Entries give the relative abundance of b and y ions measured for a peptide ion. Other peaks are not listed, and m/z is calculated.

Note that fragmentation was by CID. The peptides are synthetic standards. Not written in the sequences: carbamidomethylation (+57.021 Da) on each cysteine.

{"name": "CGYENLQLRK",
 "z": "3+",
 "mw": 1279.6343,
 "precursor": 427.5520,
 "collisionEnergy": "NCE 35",
 "masses": [147.113, 152.111, 208.653, 218.059, 272.682, 303.214, 329.224, 381.123, 386.245, 416.298, 450.767, 510.165, 532.298, 544.357, 560.809, 567.772, 624.208, 657.441, 737.292, 771.484, 865.351, 900.526, 978.435],
 "heights": [46, 4, 20, 83, 48, 47, 100, 119, 408, 479, 738, 64, 999, 234, 873, 84, 170, 16, 18, 9, 8, 1, 5],
 "annotation": ["y1", "y2^2", "y3^2", "b2", "y4^2", "y2", "y5^2", "b3", "y6^2", "y3", "y7^2", "b4", "y8^2", "y4", "y9^2", "b9^2", "b5", "y5", "b6", "y6", "b7", "y7", "b8"]}

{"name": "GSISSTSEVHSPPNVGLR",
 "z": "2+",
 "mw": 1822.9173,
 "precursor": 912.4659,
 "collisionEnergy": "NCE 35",
 "masses": [258.145, 288.203, 345.177, 345.224, 432.209, 444.293, 488.770, 493.233, 533.257, 536.749, 538.304, 558.336, 585.275, 620.289, 633.802, 646.341, 655.389, 696.865, 740.357, 740.381, 749.331, 752.441, 783.897, 825.410, 839.473, 840.439, 848.400, 976.532, 985.458, 1072.491, 1075.601, 1169.543, 1204.643, 1266.596, 1291.675, 1380.639, 1392.723, 1479.707, 1479.755, 1536.729, 1566.787, 1649.813, 1679.871],
 "heights": [1, 3, 32, 32, 1, 15, 1, 2, 6, 5, 9, 11, 2, 4, 2, 21, 47, 29, 44, 44, 16, 999, 75, 4, 491, 135, 48, 455, 263, 679, 165, 18, 44, 3, 65, 15, 29, 68, 68, 6, 9, 26, 1],
 "annotation": ["b3", "y2", "b4", "y3", "b5", "y4", "y9^2", "b10^2", "b6", "b11^2", "y10^2", "y5", "b12^2", "b7", "b13^2", "y12^2", "y6", "y13^2", "b15^2", "y14^2", "b8", "y7", "y15^2", "b17^2", "y8", "y16^2", "b9", "y9", "b10", "b11", "y10", "b12", "y11", "b13", "y12", "b14", "y13", "b15", "y14", "b16", "y15", "b17", "y16"]}

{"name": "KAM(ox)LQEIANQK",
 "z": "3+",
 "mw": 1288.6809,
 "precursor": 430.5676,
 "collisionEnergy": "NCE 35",
 "masses": [138.089, 147.113, 174.091, 195.111, 200.139, 230.629, 230.633, 275.171, 287.171, 294.662, 347.175, 351.693, 359.184, 389.214, 415.722, 415.726, 451.244, 460.251, 460.259, 472.264, 508.266, 545.782, 572.295, 573.336, 581.300, 588.317, 702.378, 717.360, 830.437, 830.444, 901.481, 943.521],
 "heights": [2, 11, 2, 3, 12, 36, 36, 24, 150, 244, 111, 108, 304, 206, 685, 685, 197, 999, 999, 81, 39, 29, 32, 232, 15, 215, 230, 342, 22, 22, 3, 1],
 "annotation": ["y2^2", "y1", "b3^2", "y3^2", "b2", "y4^2", "b4^2", "y2", "y5^2", "b5^2", "b3", "y6^2", "b6^2", "y3", "y7^2", "b7^2", "b8^2", "y4", "b4", "y8^2", "b9^2", "y9^2", "b10^2", "y5", "y10^2", "b5", "y6", "b6", "y7", "b7", "b8", "y8"]}

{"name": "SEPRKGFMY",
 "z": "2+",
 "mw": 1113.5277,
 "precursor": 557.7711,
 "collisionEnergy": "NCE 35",
 "masses": [182.081, 217.082, 235.622, 313.122, 314.135, 323.157, 328.180, 401.207, 401.714, 449.734, 460.190, 467.234, 470.236, 514.255, 517.212, 598.331, 645.307, 655.352, 801.408, 802.421, 898.460, 933.461, 1027.503],
 "heights": [21, 60, 1, 30, 4, 1, 3, 8, 8, 999, 2, 64, 15, 9, 3, 22, 18, 14, 7, 69, 180, 24, 1],
 "annotation": ["y1", "b2", "b4^2", "y2", "b3", "y5^2", "b6^2", "y6^2", "b7^2", "y7^2", "y3", "b8^2", "b4", "y8^2", "y4", "b5", "y5", "b6", "y6", "b7", "y7", "b8", "y8"]}

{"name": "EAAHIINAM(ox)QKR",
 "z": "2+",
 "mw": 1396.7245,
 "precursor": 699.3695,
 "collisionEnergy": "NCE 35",
 "masses": [272.124, 303.214, 318.179, 375.201, 382.198, 409.183, 431.272, 484.237, 495.282, 522.267, 563.811, 578.308, 599.330, 612.314, 634.848, 635.351, 649.345, 749.394, 763.388, 820.431, 876.472, 967.467, 989.556, 1095.525, 1126.615, 1197.652, 1223.620, 1268.689],
 "heights": [18, 41, 11, 12, 35, 309, 58, 28, 49, 490, 464, 93, 216, 20, 109, 424, 237, 60, 461, 55, 999, 25, 421, 23, 22, 4, 133, 4],
 "annotation": ["b3", "y2", "b6^2", "b7^2", "y6^2", "b4", "y3", "b9^2", "y8^2", "b5", "y9^2", "y4", "y10^2", "b11^2", "y11^2", "b6", "y5", "b7", "y6", "b8", "y7", "b9", "y8", "b10", "y9", "y10", "b11", "y11"]}

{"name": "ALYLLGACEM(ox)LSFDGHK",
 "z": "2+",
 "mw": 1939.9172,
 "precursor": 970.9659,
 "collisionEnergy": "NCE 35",
 "masses": [284.172, 341.193, 348.192, 456.220, 461.276, 540.245, 574.360, 603.289, 620.260, 631.381, 684.290, 690.321, 702.419, 740.832, 797.374, 803.405, 862.449, 878.905, 935.447, 950.440, 991.492, 1079.483, 1239.513, 1251.611, 1310.550, 1338.643, 1367.572, 1480.656, 1485.712, 1593.740, 1600.739, 1657.760, 1794.819],
 "heights": [16, 120, 231, 327, 271, 51, 163, 237, 128, 94, 132, 320, 212, 204, 184, 201, 181, 277, 190, 125, 65, 229, 343, 173, 253, 84, 999, 216, 23, 44, 98, 17, 42],
 "annotation": ["y2", "y3", "b3", "y4", "b4", "y9^2", "b5", "y5", "y10^2", "b6", "y12^2", "y6", "b7", "y13^2", "y14^2", "y7", "b8", "y15^2", "y16^2", "y8", "b9", "y9", "y10", "b11", "y11", "b12", "y12", "y13", "b13", "y14", "b14", "b15", "b16"]}

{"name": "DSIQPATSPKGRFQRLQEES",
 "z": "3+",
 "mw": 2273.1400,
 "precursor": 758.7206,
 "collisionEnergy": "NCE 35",
 "masses": [235.092, 316.150, 364.135, 381.193, 444.209, 445.222, 492.194, 513.267, 541.262, 596.807, 605.278, 619.828, 625.318, 689.365, 693.362, 713.346, 737.892, 761.379, 781.408, 800.378, 831.932, 835.442, 867.450, 889.437, 891.984, 915.977, 956.013, 980.006, 1020.535, 1025.526, 1036.506, 1036.548, 1080.064, 1082.548, 1085.056, 1192.607, 1238.649, 1249.628],
 "heights": [1, 11, 1, 1, 9, 2, 1, 1, 1, 1, 10, 1, 5, 1, 2, 3, 20, 1, 29, 4, 33, 1, 29, 1, 1, 999, 2, 106, 3, 1, 9, 9, 1, 1, 3, 1, 1, 1],
 "annotation": ["y2", "b3", "y3", "y6^2", "b4", "y7^2", "y4", "b10^2", "b5", "y9^2", "y5", "b12^2", "y10^2", "y11^2", "b13^2", "b7", "y12^2", "y6", "y13^2", "b8", "y14^2", "b15^2", "y15^2", "y7", "b16^2", "y16^2", "b17^2", "y17^2", "b18^2", "b10", "y8", "y18^2", "y19^2", "b11", "b19^2", "y9", "b12", "y10"]}

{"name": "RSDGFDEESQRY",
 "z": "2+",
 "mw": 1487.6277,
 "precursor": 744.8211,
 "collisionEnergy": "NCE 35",
 "masses": [244.140, 338.182, 359.167, 404.167, 406.183, 416.189, 463.696, 466.241, 512.204, 537.230, 553.273, 563.257, 565.741, 576.234, 623.255, 666.771, 678.284, 682.315, 807.327, 811.358, 926.385, 936.369, 1023.401, 1073.453, 1130.475, 1151.460, 1245.502, 1332.534],
 "heights": [34, 24, 635, 46, 11, 29, 2, 47, 14, 11, 376, 89, 13, 8, 111, 10, 999, 168, 160, 839, 39, 294, 54, 10, 703, 62, 47, 48],
 "annotation": ["b2", "y2", "b3", "b7^2", "y6^2", "b4", "y7^2", "y3", "b9^2", "y8^2", "y4", "b5", "y9^2", "b10^2", "y10^2", "y11^2", "b6", "y5", "b7", "y6", "y7", "b8", "b9", "y8", "y9", "b10", "y10", "y11"]}

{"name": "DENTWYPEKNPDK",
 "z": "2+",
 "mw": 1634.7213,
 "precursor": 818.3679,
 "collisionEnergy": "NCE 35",
 "masses": [245.077, 262.140, 359.120, 359.193, 414.217, 460.167, 473.235, 582.254, 588.788, 601.330, 639.312, 646.247, 696.333, 730.373, 745.315, 760.854, 809.310, 827.426, 990.489, 1035.405, 1163.500, 1176.568, 1277.543, 1277.616, 1489.623],
 "heights": [35, 16, 118, 118, 78, 210, 161, 31, 23, 208, 110, 198, 149, 135, 155, 202, 999, 428, 589, 6, 36, 160, 167, 167, 108],
 "annotation": ["b2", "y2", "b3", "y3", "y7^2", "b4", "y4", "b9^2", "y9^2", "y5", "y10^2", "b5", "y11^2", "y6", "b12^2", "y12^2", "b6", "y7", "y8", "b8", "b9", "y9", "b10", "y10", "b12"]}

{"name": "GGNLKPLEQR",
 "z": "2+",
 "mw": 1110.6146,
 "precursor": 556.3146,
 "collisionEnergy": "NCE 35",
 "masses": [175.119, 229.093, 235.640, 284.166, 303.178, 321.682, 342.177, 385.730, 405.229, 432.220, 442.272, 469.259, 470.272, 499.293, 527.804, 545.304, 567.325, 642.357, 680.409, 770.452, 809.452, 883.536, 937.510, 997.579, 1054.600],
 "heights": [10, 149, 1, 1, 201, 8, 125, 37, 1, 18, 18, 4, 10, 21, 9, 16, 5, 999, 11, 191, 152, 19, 13, 1, 1],
 "annotation": ["y1", "b3", "b5^2", "b6^2", "y2", "y5^2", "b4", "y6^2", "b8^2", "y3", "y7^2", "b9^2", "b5", "y8^2", "y9^2", "y4", "b6", "y5", "b7", "y6", "b8", "y7", "b9", "y8", "y9"]}

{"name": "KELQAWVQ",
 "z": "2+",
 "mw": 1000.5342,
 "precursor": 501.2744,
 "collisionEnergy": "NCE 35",
 "masses": [147.076, 246.145, 250.147, 258.145, 371.229, 378.706, 428.240, 432.224, 503.261, 570.325, 631.320, 744.404, 756.404, 855.472, 873.446],
 "heights": [133, 365, 1, 99, 84, 34, 61, 236, 1, 298, 78, 38, 579, 999, 5],
 "annotation": ["y1", "y2", "b4^2", "b2", "b3", "b6^2", "b7^2", "y3", "y4", "b5", "y5", "y6", "b6", "b7", "y7"]}

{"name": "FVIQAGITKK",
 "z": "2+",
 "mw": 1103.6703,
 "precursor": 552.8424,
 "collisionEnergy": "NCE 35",
 "masses": [247.144, 273.684, 275.208, 360.228, 373.232, 376.255, 429.774, 479.308, 479.790, 488.287, 489.340, 546.361, 559.324, 616.345, 617.398, 729.429, 745.457, 830.477, 858.541, 957.609, 958.572],
 "heights": [392, 4, 38, 81, 24, 100, 874, 227, 227, 83, 86, 261, 16, 40, 542, 123, 509, 45, 999, 17, 49],
 "annotation": ["b2", "y5^2", "y2", "b3", "y7^2", "y3", "y8^2", "y9^2", "b9^2", "b4", "y4", "y5", "b5", "b6", "y6", "b7", "y7", "b8", "y8", "y9", "b9"]}